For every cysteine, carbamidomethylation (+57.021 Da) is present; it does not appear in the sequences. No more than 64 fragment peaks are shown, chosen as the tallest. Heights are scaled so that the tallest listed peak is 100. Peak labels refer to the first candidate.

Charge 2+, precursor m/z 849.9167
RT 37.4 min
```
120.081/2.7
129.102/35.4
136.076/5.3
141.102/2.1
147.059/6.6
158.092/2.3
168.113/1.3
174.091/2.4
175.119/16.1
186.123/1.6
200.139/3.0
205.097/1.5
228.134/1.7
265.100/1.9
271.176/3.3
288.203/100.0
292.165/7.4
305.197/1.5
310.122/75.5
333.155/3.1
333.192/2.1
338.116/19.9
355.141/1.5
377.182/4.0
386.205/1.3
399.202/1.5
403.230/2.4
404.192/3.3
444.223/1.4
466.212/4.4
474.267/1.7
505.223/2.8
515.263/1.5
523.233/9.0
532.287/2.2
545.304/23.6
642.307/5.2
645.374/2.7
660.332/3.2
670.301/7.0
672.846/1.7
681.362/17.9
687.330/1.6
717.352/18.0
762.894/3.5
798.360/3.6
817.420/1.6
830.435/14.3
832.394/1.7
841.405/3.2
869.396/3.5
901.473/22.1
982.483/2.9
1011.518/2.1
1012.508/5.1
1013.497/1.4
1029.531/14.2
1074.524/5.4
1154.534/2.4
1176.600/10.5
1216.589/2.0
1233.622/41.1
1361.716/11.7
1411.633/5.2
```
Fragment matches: imm F (120.081); imm Y (136.076); a1 (147.059); y1-NH3 (158.092); y1 (175.119); internal KG (186.123); internal GF (205.097); y2-NH3 (271.176); y2 (288.203); internal YK (292.165); a2 (310.122); internal GFQ (333.155); internal KGF (333.192); b2 (338.116); y3-NH3 (386.205); y3 (403.230); internal GFQA (404.192); b3 (466.212); y4 (474.267); b4-H2O (505.223); b4 (523.233); y5 (545.304); a5 (642.307); y6 (660.332); b5 (670.301); y13-NH3++ (672.846); y13++ (681.362); y7 (717.352); y14++ (762.894); b6 (798.360); y8 (830.435); precursor-NH3++ (841.405); b7 (869.396); y9 (901.473); b8 (982.483); y10-H2O (1011.518); y10-NH3 (1012.508); y10 (1029.531); b10 (1154.534); y11 (1176.600); y12-NH3 (1216.589); y12 (1233.622); y13 (1361.716); b13 (1411.633)
Matches:
1. [Carbamyl]-MYKGFQALGDAADIR | 99%
Molecular formula: C74H115N21O23S
Precursor error: -0.4 ppm
Matched intensity: 87%
Bonds covered: 14 of 14
Source protein: Metalloproteinase inhibitor 1 (TIMP1, P01033)
Observed mass: 1697.819 Da
Order not shown by the fragments: none

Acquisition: The biological source of the sample is Homo sapiens. Experimental condition: strain: primary adipose-derived stem cells; medium: StemPro E8 serum- and albumin-free medium; time: 24 h preconditioning; method: nanoUPLC C18 reversed phase, Q Exactive Plus, positive mode, label-free. Peptides were generated by digestion with trypsin. The peptide ions were fragmented by HCD.